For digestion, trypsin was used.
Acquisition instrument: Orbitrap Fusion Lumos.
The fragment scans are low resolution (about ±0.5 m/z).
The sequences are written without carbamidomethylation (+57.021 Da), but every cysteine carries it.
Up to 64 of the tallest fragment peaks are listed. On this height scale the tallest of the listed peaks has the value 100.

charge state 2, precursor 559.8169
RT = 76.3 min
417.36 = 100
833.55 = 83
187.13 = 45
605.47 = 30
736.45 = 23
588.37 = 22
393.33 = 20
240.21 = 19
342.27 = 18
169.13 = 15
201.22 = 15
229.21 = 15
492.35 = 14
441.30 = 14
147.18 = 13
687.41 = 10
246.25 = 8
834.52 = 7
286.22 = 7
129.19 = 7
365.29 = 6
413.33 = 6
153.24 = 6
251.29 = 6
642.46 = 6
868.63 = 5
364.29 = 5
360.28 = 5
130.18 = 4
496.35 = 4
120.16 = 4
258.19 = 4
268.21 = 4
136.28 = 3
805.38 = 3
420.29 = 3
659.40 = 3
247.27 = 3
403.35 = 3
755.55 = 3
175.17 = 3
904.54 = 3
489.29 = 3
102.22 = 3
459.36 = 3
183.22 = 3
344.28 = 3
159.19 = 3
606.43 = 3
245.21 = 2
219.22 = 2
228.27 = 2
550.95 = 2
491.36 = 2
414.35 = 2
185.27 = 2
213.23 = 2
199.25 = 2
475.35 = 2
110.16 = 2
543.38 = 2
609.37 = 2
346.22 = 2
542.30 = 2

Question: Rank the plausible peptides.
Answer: EGVPMLVFVK - very high

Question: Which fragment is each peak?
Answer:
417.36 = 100 y7^2
833.55 = 83 y7
187.13 = 45 b2
605.47 = 30 y5
736.45 = 23 y6
588.37 = 22 y5-NH3
393.33 = 20 y3
240.21 = 19 unassigned
342.27 = 18 unassigned
169.13 = 15 b2-H2O
201.22 = 15 unassigned
229.21 = 15 y2-NH3
492.35 = 14 y4
441.30 = 14 unassigned
147.18 = 13 y1
687.41 = 10 unassigned
246.25 = 8 y2
834.52 = 7 y7 M+1
286.22 = 7 b3
129.19 = 7 y1-H2O
365.29 = 6 b4-H2O
413.33 = 6 unassigned
153.24 = 6 unassigned
251.29 = 6 unassigned
642.46 = 6 unassigned
868.63 = 5 unassigned
364.29 = 5 unassigned
360.28 = 5 unassigned
130.18 = 4 unassigned
496.35 = 4 b5-H2O
120.16 = 4 imm F
258.19 = 4 a3
268.21 = 4 b3-H2O
136.28 = 3 unassigned
805.38 = 3 unassigned
420.29 = 3 unassigned
659.40 = 3 unassigned
247.27 = 3 unassigned
403.35 = 3 unassigned
755.55 = 3 unassigned
175.17 = 3 unassigned
904.54 = 3 unassigned
489.29 = 3 unassigned
102.22 = 3 a1
459.36 = 3 unassigned
183.22 = 3 unassigned
344.28 = 3 unassigned
159.19 = 3 a2
606.43 = 3 y5 M+1
245.21 = 2 unassigned
219.22 = 2 unassigned
228.27 = 2 y2-H2O
550.95 = 2 precursor-H2O^2
491.36 = 2 unassigned
414.35 = 2 unassigned
185.27 = 2 unassigned
213.23 = 2 unassigned
199.25 = 2 unassigned
475.35 = 2 y4-NH3
110.16 = 2 unassigned
543.38 = 2 unassigned
609.37 = 2 b6-H2O
346.22 = 2 unassigned
542.30 = 2 unassigned

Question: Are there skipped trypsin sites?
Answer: It has none.

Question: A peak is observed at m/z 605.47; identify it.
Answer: The annotation at m/z 605.47 is y5, which stands for the last 5 residues (LVFVK), charge 1+.